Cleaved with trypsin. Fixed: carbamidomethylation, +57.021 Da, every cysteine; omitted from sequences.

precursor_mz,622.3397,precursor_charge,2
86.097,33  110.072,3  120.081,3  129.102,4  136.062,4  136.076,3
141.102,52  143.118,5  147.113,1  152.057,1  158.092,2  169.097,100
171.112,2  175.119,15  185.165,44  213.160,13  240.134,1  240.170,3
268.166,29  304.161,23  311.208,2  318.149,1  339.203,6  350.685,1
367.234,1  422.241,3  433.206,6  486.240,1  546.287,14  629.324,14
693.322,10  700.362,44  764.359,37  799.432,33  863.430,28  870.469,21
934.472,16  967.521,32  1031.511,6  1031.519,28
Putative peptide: VLPAVAM[Oxidation]LEER, probability 0.99
Formula: C54H94N14O17S; Calculated monoisotopic mass: 1242.6642 Da; Mass error: +0.5 ppm; Matched intensity: 94%; Bond coverage: 9 of 10; Precursor neutral mass: 1242.665 Da
Annotation:
mz,ion
169.097,internal PA
141.102,internal PA-28
700.362,y6-64
185.165,a2
764.359,y6
86.097,imm L/I
799.432,y7-64
967.521,y9-64
268.166,internal PAV
863.430,y7
1031.519,y9
304.161,y2
870.469,y8-64
934.472,y8
175.119,y1
546.287,y4
629.324,y5-64
213.160,b2
693.322,y5
339.203,internal PAVA
433.206,y3
143.118,internal AV-28
171.112,internal AV
158.092,y1-17
318.149,internal VAM[Oxidation]
486.240,internal PAVAM[Oxidation]